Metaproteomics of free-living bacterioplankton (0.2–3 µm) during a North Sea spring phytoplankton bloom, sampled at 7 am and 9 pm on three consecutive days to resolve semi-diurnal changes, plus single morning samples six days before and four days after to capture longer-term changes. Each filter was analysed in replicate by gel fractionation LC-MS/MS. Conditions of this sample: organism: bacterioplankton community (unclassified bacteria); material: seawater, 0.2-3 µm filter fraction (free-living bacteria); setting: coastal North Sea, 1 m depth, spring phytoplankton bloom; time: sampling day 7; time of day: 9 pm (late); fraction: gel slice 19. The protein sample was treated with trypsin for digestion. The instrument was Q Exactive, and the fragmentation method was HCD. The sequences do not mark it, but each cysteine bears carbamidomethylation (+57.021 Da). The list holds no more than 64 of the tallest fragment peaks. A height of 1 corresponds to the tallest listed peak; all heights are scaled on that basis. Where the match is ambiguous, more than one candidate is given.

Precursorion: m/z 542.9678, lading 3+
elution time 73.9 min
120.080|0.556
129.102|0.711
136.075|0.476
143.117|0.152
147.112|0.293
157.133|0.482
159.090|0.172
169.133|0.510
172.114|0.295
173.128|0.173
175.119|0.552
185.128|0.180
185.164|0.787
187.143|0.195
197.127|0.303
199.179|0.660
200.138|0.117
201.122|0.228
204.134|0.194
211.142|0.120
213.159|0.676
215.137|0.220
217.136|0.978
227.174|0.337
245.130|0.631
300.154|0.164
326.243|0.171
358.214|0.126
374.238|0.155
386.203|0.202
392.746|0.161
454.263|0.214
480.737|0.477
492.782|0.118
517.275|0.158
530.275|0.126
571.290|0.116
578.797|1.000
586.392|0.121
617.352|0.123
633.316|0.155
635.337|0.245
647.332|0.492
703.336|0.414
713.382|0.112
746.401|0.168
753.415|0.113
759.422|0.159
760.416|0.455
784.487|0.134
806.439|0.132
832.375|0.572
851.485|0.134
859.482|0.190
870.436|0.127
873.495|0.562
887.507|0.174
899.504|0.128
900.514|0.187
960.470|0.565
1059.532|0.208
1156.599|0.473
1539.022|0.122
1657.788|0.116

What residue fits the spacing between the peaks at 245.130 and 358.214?
The observed gap, 113.084, agrees with the residue mass of leucine or isoleucine (L/I), 113.084.

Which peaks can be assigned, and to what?
y1: 175.119
a2: 217.136
b2: 245.130
b3: 358.214
y3-NH3: 386.203
b8-NH3++: 454.263
y8++: 480.737
y4: 517.275
y9++: 530.275
y10++: 578.797
y11++: 635.337
y6: 703.336
y7: 832.375
y8: 960.470
y9: 1059.532
y10: 1156.599

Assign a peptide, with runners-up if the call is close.
- MLIIPVKEGENIDR (0.99)

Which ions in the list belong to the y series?
y1, y4, y6, y7, y8, y9, y10 and y11.